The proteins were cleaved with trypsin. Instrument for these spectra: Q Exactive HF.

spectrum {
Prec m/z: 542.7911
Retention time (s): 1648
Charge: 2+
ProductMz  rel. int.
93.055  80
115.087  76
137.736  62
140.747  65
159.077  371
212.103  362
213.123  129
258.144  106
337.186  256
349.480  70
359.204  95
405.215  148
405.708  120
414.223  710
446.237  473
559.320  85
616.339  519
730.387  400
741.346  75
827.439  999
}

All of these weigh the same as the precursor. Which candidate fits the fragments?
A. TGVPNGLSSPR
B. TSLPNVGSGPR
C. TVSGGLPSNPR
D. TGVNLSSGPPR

A, i.e. TGVPNGLSSPR. The b and y ion matches total 9 for A, 0 for B, 0 for C and 4 for D.

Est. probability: 0.99
Annotated peaks:
m/z 159.077: b(2)
m/z 212.103: int(PN)
m/z 258.144: b(3)
m/z 337.186: b(4)-H2O
m/z 359.204: y(3)
m/z 405.215: y(8)-H2O++
m/z 405.708: y(8)-NH3++
m/z 414.223: y(8)++
m/z 446.237: y(4)
m/z 559.320: y(5)
m/z 616.339: y(6)
m/z 730.387: y(7)
m/z 827.439: y(8)